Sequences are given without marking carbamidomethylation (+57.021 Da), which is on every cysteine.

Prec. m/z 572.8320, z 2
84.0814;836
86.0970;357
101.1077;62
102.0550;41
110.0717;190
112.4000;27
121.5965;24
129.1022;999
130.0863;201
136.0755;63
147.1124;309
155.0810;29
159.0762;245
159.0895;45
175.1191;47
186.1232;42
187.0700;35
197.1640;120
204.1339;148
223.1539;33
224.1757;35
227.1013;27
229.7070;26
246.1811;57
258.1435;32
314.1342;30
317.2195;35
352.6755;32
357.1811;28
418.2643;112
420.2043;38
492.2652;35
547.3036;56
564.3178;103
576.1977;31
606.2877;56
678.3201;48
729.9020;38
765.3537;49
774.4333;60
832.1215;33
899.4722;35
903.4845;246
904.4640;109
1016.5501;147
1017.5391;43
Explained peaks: 147.11: y(1) +K | 246.18: y(2) +V | 317.22: y(3) +A | 418.26: y(4) +T | 547.30: y(5) +E | 774.43: y(7) +NL | 903.48: y(8) +E | 1016.55: y(9) +I | 899.47: b(8) | 129.10: y(1)-H2O | 130.09: y(1)-NH3 | 224.18: b(2)-H2O | 101.11: a(1) | 564.32: parent-NH3^2 | 84.08: imm(K-NH3) | 86.10: imm(L/I) | 102.06: imm(E)
Plausible peptides:
* KIENLETAVK [99%]
Mods: none; Elemental formula: C50H89N13O17; Theoretical neutral mass: 1143.6499 Da; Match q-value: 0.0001; Protein match: Leucine-rich repeat protein LRR1 (TGGT1_267550, S7VW23); Order not fixed by the main ion series: N4-L5

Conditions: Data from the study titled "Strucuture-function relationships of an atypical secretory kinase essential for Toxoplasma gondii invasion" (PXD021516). Derived from Toxoplasma gondii GT1. Digestion protease: trypsin. Data acquired on Q Exactive Plus.